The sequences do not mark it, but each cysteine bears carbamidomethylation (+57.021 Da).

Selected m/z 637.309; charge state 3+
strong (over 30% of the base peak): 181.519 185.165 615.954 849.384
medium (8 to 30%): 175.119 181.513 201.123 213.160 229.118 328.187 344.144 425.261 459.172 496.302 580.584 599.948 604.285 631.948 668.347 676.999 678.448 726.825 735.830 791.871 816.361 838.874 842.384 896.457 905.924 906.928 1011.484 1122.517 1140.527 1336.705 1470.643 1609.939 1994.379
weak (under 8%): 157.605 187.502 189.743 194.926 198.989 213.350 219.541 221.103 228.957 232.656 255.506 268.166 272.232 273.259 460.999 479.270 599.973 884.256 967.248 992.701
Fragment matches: 175.119 y1 | 185.165 a2 | 213.160 b2 | 328.187 b3 | 344.144 internal DLD | 425.261 y3 | 459.172 internal DLDD | 604.285 y15³⁺ | 668.347 y5 | 791.871 y13²⁺ | 849.384 y14²⁺ | 896.457 y7 | 905.924 y15²⁺ | 1011.484 y8 | 1122.517 y9-H2O | 1140.527 y9
Peptide: VIDLDDVEDDIQDIHR [99%]
Chemical formula: C80H128N22O32; Bond coverage: 9 of 15; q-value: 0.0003; Source protein: non-specific serine/threonine protein kinase (CHLRE_12g544400v5, A0A2K3D6M8); Protein positions: 39-54; Measured neutral mass: 1908.905 Da

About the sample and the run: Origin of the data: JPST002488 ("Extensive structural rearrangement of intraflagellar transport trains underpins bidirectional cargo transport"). The sample was sourced from Chlamydomonas reinhardtii. Sample conditions: strain: CC-4422 (dhc1b-3, mt+); genotype: dhc1b-3 temperature-sensitive dynein-2 heavy chain mutant; material: cilia; treatment: 34 °C for 10 hours, in situ DSSO cross-linking; medium: Tris-acetate-phosphate (TAP); extract: DSSO cross-linked peptides, size exclusion chromatography fraction; fraction: SEC C4. Enzymatic digestion was performed using trypsin. Recorded on Orbitrap Eclipse.